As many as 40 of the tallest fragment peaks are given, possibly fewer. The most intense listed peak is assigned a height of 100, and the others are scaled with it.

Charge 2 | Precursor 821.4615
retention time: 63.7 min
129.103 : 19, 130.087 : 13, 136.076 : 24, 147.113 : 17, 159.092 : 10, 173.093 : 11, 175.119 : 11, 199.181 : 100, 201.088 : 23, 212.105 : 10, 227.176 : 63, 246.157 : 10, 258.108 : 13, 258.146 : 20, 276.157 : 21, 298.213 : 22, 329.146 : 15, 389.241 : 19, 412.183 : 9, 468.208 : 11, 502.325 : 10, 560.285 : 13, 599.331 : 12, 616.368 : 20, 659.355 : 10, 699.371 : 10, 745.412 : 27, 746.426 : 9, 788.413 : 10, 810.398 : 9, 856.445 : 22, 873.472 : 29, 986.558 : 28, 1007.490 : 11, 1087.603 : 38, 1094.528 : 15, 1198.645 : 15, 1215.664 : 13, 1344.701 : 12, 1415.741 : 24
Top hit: LIAEQTLQENLIEK
Reliability: confident, 99%
PTMs: none | Formula: C72H124N18O25 | Precursor mass error: +6.1 ppm | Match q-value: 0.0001 | Species: Homo sapiens | Residues whose order the peaks leave open: none
Identified fragments: y1 147.113 | y2 276.157 | y3 389.241 | y4 502.325 | y5 616.368 | y6 745.412 | y7 873.472 | y8 986.558 | y9 1087.603 | y10 1215.664 | y11 1344.701 | y12 1415.741 | b2 227.176 | b3 298.213 | y1-H2O 129.103 | y1-NH3 130.087 | y2-H2O 258.146 | y7-NH3 856.445 | y10-NH3 1198.645 | y12-H2O++ 699.371 | a2 199.181 | int. AE-CO 173.093 | int. AE 201.088 | int. EQ 258.108 | int. AEQ 329.146

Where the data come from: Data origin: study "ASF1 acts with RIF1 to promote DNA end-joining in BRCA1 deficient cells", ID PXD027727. The sample was taken from Homo sapiens. Conditions of this sample: strain: HEK293T; material: cells; genotype: SFB tag knock-in at endogenous RIF1 N-terminus; treatment: bait: SFB-RIF1; extract: chromatin fraction, tandem affinity purification. The peptides result from digestion with trypsin. Spectra from Q Exactive HF, fragmentation method HCD.